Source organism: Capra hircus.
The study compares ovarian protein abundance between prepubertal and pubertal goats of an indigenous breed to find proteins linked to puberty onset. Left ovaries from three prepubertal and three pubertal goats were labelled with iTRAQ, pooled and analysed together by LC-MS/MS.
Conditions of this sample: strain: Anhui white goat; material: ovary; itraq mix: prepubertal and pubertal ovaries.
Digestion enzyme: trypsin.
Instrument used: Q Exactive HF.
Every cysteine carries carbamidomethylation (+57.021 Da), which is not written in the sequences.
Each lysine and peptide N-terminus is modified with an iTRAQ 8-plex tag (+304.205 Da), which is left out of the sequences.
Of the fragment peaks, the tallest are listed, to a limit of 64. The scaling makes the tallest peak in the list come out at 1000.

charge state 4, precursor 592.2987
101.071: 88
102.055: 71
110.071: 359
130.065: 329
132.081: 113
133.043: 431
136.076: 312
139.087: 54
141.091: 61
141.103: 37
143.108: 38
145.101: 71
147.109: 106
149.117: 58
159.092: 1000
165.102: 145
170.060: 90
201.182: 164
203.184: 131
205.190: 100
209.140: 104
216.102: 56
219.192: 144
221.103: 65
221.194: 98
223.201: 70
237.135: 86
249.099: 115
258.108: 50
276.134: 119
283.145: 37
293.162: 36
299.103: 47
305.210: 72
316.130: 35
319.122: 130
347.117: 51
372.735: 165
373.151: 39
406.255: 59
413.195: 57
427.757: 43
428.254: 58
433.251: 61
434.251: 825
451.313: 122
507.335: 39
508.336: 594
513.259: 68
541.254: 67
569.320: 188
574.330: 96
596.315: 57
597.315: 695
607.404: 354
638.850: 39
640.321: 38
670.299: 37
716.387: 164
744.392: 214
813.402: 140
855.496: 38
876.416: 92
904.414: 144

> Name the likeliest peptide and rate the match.
EYFCWEGAFQHVGK (confidence 99%)

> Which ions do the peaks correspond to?
451.31 y1, 508.34 y2, 607.40 y3, 372.74 y4++, 574.33 y8++, 638.85 y9++, 434.25 b1, 597.32 b2, 744.39 b3, 904.41 b4, 855.50 y5-NH3, 428.25 y5-NH3++, 876.42 y12-H2O++, 406.26 a1, 569.32 a2, 716.39 a3, 209.14 int HV-CO, 237.14 int HV, 258.11 int EGA, 276.13 int FQ, 316.13 int WE, 319.12 int CW-CO, 347.12 int CW, 373.15 int WEG, 101.07 immonium Q, 102.06 immonium E, 110.07 immonium H, 133.04 immonium C(cam), 136.08 immonium Y, 159.09 immonium W, 305.21 intact tag

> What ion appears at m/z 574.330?
The signal at m/z 574.330 is annotated y8++: the last 8 residues (GAFQHVGK), charge 2+.

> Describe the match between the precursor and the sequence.
The error is -5.0 ppm, given a calculated m/z of 592.3017.

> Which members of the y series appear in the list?
y1, y2, y3, y4, y8 and y9.